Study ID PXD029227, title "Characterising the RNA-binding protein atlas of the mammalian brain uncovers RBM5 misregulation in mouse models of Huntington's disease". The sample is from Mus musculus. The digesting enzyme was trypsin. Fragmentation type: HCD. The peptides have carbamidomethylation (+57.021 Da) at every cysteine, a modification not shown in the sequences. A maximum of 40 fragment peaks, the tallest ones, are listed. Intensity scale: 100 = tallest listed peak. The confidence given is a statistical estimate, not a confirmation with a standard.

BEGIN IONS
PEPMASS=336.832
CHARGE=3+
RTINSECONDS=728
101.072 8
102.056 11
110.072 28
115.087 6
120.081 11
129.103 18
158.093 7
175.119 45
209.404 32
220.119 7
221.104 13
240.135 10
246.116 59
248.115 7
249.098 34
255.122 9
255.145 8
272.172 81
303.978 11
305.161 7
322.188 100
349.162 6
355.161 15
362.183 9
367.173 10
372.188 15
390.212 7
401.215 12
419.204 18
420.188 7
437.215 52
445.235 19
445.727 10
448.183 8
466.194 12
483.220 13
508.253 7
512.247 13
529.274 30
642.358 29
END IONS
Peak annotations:
m/z 101.072: Q immonium
m/z 102.056: a1+
m/z 120.081: F immonium
m/z 158.093: y1-NH3+
m/z 175.119: y1+
m/z 240.135: b2-H2O+
m/z 246.116: y4-NH3++
m/z 305.161: y2-NH3+
m/z 322.188: y2+
m/z 355.161: b3-H2O+
m/z 367.173: y6-H2O++
m/z 372.188: internal KDQ
m/z 419.204: y3-H2O+
m/z 420.188: y3-NH3+
m/z 437.215: y3+
m/z 483.220: b4-H2O+
m/z 508.253: y4+
ID: EKDQADFR
Reliability: 99%
Modifications: none; Matched intensity: 49%; Source protein: Far upstream element (FUSE) binding protein 3 (Fubp3, Q3TIX6); Location: 234-241; Order not fixed by the main ion series: E1-Q4